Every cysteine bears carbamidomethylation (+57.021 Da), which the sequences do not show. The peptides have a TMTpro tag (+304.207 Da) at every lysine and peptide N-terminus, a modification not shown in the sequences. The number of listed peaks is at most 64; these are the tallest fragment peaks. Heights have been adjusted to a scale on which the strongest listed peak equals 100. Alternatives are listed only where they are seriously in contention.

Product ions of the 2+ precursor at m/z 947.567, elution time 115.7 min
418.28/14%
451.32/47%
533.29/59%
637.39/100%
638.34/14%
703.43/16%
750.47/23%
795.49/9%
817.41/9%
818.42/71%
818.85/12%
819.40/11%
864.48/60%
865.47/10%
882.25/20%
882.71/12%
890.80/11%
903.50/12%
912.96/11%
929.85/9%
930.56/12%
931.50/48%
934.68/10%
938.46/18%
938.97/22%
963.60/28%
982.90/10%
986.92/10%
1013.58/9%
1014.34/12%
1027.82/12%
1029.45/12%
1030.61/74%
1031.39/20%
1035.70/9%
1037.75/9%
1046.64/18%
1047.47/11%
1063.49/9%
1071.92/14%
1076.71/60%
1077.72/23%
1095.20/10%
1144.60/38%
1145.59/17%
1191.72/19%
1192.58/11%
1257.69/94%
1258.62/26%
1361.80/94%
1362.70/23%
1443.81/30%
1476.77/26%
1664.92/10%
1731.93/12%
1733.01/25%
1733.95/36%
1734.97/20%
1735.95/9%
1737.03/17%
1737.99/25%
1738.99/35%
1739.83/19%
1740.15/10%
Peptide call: LDGLDLVNIWK 0.99
PTMs: only the fixed ones
Share of listed intensity explained: 67%
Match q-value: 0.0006
Protein match: Alkaline phosphatase (ALPL, A0A1D5R5B1)
Protein positions: 247-257
Organism: Macaca mulatta
Measured neutral mass: 1893.119 Da
Peak labels:
418.28/14% <b1>
451.32/47% <y1>
533.29/59% <b2>
637.39/100% <y2>
638.34/14% <y2 iso1>
703.43/16% <b4>
750.47/23% <y3>
795.49/9% <unknown>
817.41/9% <unknown>
818.42/71% <b5>
818.85/12% <unknown>
819.40/11% <unknown>
864.48/60% <y4>
865.47/10% <y4 iso1>
882.25/20% <unknown>
882.71/12% <unknown>
890.80/11% <unknown>
903.50/12% <a6>
912.96/11% <unknown>
929.85/9% <unknown>
930.56/12% <unknown>
931.50/48% <b6>
934.68/10% <unknown>
938.46/18% <parent-H2O²⁺>
938.97/22% <unknown>
963.60/28% <y5>
982.90/10% <unknown>
986.92/10% <unknown>
1013.58/9% <unknown>
1014.34/12% <unknown>
1027.82/12% <unknown>
1029.45/12% <unknown>
1030.61/74% <b7>
1031.39/20% <unknown>
1035.70/9% <unknown>
1037.75/9% <unknown>
1046.64/18% <unknown>
1047.47/11% <unknown>
1063.49/9% <unknown>
1071.92/14% <unknown>
1076.71/60% <y6>
1077.72/23% <y6 iso1>
1095.20/10% <unknown>
1144.60/38% <b8>
1145.59/17% <b8 iso1>
1191.72/19% <y7>
1192.58/11% <y7 iso1>
1257.69/94% <b9>
1258.62/26% <b9 iso1>
1361.80/94% <y9>
1362.70/23% <y9 iso1>
1443.81/30% <b10>
1476.77/26% <y10>
1664.92/10% <unknown>
1731.93/12% <unknown>
1733.01/25% <unknown>
1733.95/36% <unknown>
1734.97/20% <unknown>
1735.95/9% <unknown>
1737.03/17% <unknown>
1737.99/25% <unknown>
1738.99/35% <unknown>
1739.83/19% <unknown>
1740.15/10% <unknown>

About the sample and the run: Source species: Macaca mulatta. The enzyme used for digestion was trypsin. These spectra were measured on Orbitrap Fusion. Expect fragment mass errors of up to 0.5 m/z.